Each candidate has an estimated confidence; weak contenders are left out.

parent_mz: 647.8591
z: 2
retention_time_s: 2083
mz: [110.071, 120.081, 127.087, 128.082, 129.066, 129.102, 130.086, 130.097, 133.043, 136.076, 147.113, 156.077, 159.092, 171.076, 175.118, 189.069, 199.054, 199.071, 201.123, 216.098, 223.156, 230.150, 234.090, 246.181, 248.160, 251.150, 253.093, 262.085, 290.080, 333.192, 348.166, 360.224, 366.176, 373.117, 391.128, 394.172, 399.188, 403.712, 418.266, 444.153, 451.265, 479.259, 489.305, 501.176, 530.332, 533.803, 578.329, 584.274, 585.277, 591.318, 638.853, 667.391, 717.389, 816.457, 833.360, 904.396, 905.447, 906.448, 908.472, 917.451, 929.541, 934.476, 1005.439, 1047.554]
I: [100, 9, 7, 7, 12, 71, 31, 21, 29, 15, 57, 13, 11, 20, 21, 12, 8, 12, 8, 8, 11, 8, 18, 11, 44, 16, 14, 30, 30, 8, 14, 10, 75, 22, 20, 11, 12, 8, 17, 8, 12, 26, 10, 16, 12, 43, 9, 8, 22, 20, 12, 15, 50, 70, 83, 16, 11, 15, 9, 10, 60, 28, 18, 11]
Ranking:
  LDHLVNNAGITK [confident]
Modified residues: none; Mass error: -0.3 ppm; Backbone bonds with an ion: 10 of 11
Assignments: 147.113 y1 | 248.160 y2 | 418.266 y4 | 489.305 y5 | 717.389 y7 | 816.457 y8 | 929.541 y9 | 533.803 y10^2 | 591.318 y11^2 | 366.176 b3 | 479.259 b4 | 578.329 b5 | 403.712 b7^2 | 934.476 b9 | 1047.554 b10 | 129.102 y1-H2O | 130.086 y1-NH3 | 230.150 y2-H2O | 348.166 b3-H2O | 917.451 b9-NH3 | 201.123 a2 | 451.265 a4 | 638.853 precursor-H2O^2 | 129.066 int. AG | 223.156 int. HL-CO | 251.150 int. HL | 253.093 int. DH | 110.071 H immonium

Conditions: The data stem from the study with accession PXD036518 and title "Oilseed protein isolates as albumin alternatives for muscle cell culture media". Recorded for this sample: organism: Brassica napus; material: rapeseed protein isolate; extract: alkaline extraction, acid precipitation, soluble at pH 7.2, ultrafiltration 3 kDa. Proteins were cut into peptides with trypsin. Acquired on Orbitrap Exploris 480 with HCD.